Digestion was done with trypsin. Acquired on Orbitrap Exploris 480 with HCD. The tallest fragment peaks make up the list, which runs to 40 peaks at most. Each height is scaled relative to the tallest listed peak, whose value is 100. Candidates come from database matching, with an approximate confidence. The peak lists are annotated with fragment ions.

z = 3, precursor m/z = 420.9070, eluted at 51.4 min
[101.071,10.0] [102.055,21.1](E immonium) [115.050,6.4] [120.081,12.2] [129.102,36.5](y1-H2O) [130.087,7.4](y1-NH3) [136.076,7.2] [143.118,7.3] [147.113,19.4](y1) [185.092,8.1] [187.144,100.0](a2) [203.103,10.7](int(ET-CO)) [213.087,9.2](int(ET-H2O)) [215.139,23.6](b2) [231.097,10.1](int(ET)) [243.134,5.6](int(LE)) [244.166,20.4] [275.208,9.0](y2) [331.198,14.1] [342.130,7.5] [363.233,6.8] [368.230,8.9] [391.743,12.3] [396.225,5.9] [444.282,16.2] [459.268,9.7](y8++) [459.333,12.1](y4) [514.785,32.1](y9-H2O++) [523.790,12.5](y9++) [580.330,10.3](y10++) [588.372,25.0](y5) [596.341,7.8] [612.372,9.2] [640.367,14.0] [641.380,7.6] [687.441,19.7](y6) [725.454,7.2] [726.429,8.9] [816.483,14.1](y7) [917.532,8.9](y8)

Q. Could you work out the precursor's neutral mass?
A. The neutral mass is 1259.699 Da, from (m/z − 1.00728) × 3.

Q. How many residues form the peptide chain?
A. Its length is 11 residues.

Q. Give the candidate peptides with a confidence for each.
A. TLETEVEALKK (confidence 0.99)

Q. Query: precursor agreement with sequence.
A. Using the theoretical m/z of 420.9064, one obtains an error of +1.5 ppm.

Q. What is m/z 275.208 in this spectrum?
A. That's y2 at m/z 275.208, in other words the last 2 residues (KK), charge 1+.

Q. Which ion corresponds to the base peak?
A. mz=187.144; ion=a2; description=the first 2 residues (TL), charge 1+, minus CO